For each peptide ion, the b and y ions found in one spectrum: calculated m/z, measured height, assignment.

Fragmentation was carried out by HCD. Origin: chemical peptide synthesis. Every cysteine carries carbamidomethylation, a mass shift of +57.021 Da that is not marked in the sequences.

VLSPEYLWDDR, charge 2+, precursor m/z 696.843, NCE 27
    175.119=0.06 y1
    213.160=0.47 b2
    290.146=0.18 y2
    300.192=0.22 b3
    405.173=0.08 y3
    547.251=1.00 y8²⁺
    590.767=0.62 y9²⁺
    591.252=0.37 y4
    689.350=0.03 b6
    704.336=0.22 y5
    802.435=0.01 b7
    867.400=0.35 y6
    996.442=0.15 y7
    1093.495=0.73 y8
    1180.527=0.79 y9
    1293.611=0.05 y10

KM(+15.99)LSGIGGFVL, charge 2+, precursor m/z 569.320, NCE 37
    132.102=0.25 y1
    231.170=0.38 y2
    276.138=0.04 b2
    323.683=0.03 b6²⁺
    352.194=0.10 b7²⁺
    380.705=0.05 b8²⁺
    389.222=0.05 b3
    476.254=0.03 b4
    533.275=0.12 b5
    646.359=0.17 b6
    703.381=0.07 b7
    760.402=1.00 b8
    907.471=0.74 b9
    1006.539=0.05 b10

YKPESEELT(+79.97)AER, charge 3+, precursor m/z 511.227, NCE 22
    175.119=0.21 y1
    292.166=0.68 b2
    304.162=0.35 y2
    335.152=0.33 y5²⁺
    367.671=0.14 b6²⁺
    375.199=0.44 y3
    399.673=0.09 y6²⁺
    432.193=0.47 b7²⁺
    464.195=0.08 y7²⁺
    507.711=0.12 y8²⁺
    518.261=0.10 b4
    556.213=0.61 y4
    605.293=0.09 b5
    620.758=0.89 y10²⁺
    669.297=0.39 y5
    684.806=0.11 y11²⁺
    734.336=0.28 b6
    798.339=0.18 y6
    863.378=1.00 b7

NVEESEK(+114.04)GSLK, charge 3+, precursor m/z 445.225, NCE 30
    147.113=0.47 y1
    214.119=0.27 b2
    260.197=0.16 y2
    323.698=0.09 y5²⁺
    343.161=0.08 b3
    347.229=0.15 y3
    404.250=1.00 y4
    431.735=0.21 y7²⁺
    496.256=0.09 y8²⁺
    560.778=0.09 y9²⁺
    610.312=0.06 y10²⁺
    646.388=0.35 y5
    775.431=0.12 y6
    862.463=0.45 y7
    991.505=0.11 y8
    1120.548=0.03 y9

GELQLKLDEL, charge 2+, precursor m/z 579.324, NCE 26
    132.102=0.44 y1
    187.071=0.61 b2
    261.145=0.10 y2
    300.155=0.33 b3
    376.171=0.04 y3
    428.214=0.16 b4
    429.750=0.06 y7²⁺
    449.256=0.03 b8²⁺
    486.292=0.48 y8²⁺
    489.255=0.06 y4
    513.777=0.07 b9²⁺
    541.298=0.20 b5
    617.350=0.52 y5
    669.393=0.05 b6
    730.435=1.00 y6
    782.477=0.20 b7
    858.493=0.59 y7
    897.504=0.41 b8
    971.577=0.42 y8
    1026.547=0.60 b9

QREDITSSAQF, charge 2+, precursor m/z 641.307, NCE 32
    166.086=1.00 y1
    294.145=0.36 y2
    321.664=0.14 b5²⁺
    372.188=0.33 b6²⁺
    529.237=0.54 b4
    642.321=0.56 b5
    743.368=0.40 b6
    830.400=0.33 b7
    917.432=0.77 b8
    988.469=0.93 b9
    1116.528=0.29 b10

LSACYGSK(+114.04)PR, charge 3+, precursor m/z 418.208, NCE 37
    136.589=0.02 y2²⁺
    175.119=0.22 y1
    201.123=0.07 b2
    272.172=0.44 y2
    411.217=0.01 y6²⁺
    432.191=0.02 b4
    514.310=0.11 y3
    601.342=0.35 y4
    658.363=1.00 y5
    821.426=0.66 y6
    981.446=0.15 b8

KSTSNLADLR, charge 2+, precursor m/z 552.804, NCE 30
    175.119=0.05 y1
    216.134=0.06 b2
    288.203=1.00 y2
    403.230=0.02 y3
    474.267=0.08 y4
    587.351=0.06 y5
    631.341=0.03 b6
    701.394=0.06 y6
    702.378=0.03 b7
    788.426=0.13 y7
    817.405=0.49 b8
    889.474=0.26 y8
    930.489=0.02 b9
    976.506=0.50 y9

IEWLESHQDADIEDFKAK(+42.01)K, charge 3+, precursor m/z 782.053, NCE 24
    147.113=0.08 y1
    243.134=0.39 b2
    317.218=0.04 y2
    332.213=0.08 y5²⁺
    388.255=0.07 y3
    389.727=0.04 y6²⁺
    429.213=0.22 b3
    454.248=0.05 y7²⁺
    510.790=0.22 y8²⁺
    516.350=0.05 y4
    542.297=0.05 b4
    568.303=0.05 y9²⁺
    603.822=0.07 y10²⁺
    605.280=0.02 b10²⁺
    661.335=0.02 y11²⁺
    662.794=0.18 b11²⁺
    663.419=0.10 y5
    671.340=0.04 b5
    719.336=0.05 b12²⁺
    725.365=0.09 y12²⁺
    778.446=0.15 y6
    783.857=0.01 b13²⁺
    793.894=0.17 y13²⁺
    837.410=0.35 y14²⁺
    841.371=0.05 b14²⁺
    901.931=0.46 y15²⁺
    907.488=0.20 y7
    958.473=0.52 y16²⁺
    1020.572=0.06 y8
    1051.513=1.00 y17²⁺
    1099.524=0.08 b18²⁺
    1116.034=0.22 y18²⁺
    1135.599=0.05 y9
    1138.516=0.07 b9
    1206.636=0.02 y10
    1209.553=0.02 b10
    1324.580=0.19 b11
    1437.664=0.02 b12

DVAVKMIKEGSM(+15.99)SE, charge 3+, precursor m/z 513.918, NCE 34
    148.060=1.00 y1
    215.103=0.87 b2
    235.092=0.43 y2
    286.140=0.71 b3
    385.208=0.18 b4
    578.273=0.17 y10²⁺
    644.344=0.17 b6
    653.331=0.03 b12²⁺
    663.326=0.19 y12²⁺
    757.428=0.11 b7
    783.319=0.07 y7
    896.403=0.09 y8
    1027.443=0.13 y9
    1155.538=0.04 y10

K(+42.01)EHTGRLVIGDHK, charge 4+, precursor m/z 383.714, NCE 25
    142.589=0.06 y2²⁺
    147.113=0.11 y1
    219.111=0.05 b3²⁺
    228.614=0.04 y4²⁺
    261.157=0.02 y7³⁺
    284.172=0.41 y2
    288.828=0.03 b7³⁺
    300.155=0.05 b2
    321.851=0.15 b8³⁺
    359.545=0.01 b9³⁺
    365.880=0.04 y10³⁺
    376.196=0.13 b6²⁺
    378.552=0.02 b10³⁺
    399.199=0.04 y3
    411.567=0.11 y11³⁺
    416.895=0.10 b11³⁺
    432.738=0.46 b7²⁺
    437.214=0.09 b3
    454.581=0.08 y12³⁺
    456.220=0.42 y4
    462.581=0.13 b12³⁺
    482.272=1.00 b8²⁺
    497.793=0.08 y9²⁺
    538.814=0.10 b9²⁺
    548.317=0.12 y10²⁺
    567.325=0.13 b10²⁺
    569.304=0.09 y5
    616.847=0.03 y11²⁺
    624.838=0.20 b11²⁺
    864.469=0.05 b7

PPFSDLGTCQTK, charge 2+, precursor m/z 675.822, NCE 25
    147.113=0.19 y1
    195.113=0.03 b2
    248.160=0.26 y2
    342.181=0.08 b3
    376.219=0.05 y3
    536.250=0.04 y4
    544.240=0.33 b5
    578.769=0.07 y10²⁺
    627.295=1.00 y11²⁺
    637.297=0.04 y5
    657.324=0.18 b6
    694.319=0.22 y6
    714.346=0.03 b7
    807.403=0.35 y7
    815.393=0.08 b8
    922.430=0.07 y8
    975.424=0.08 b9
    1009.462=0.24 y9
    1103.483=0.19 b10
    1156.530=0.19 y10
    1204.530=0.11 b11
    1253.583=0.17 y11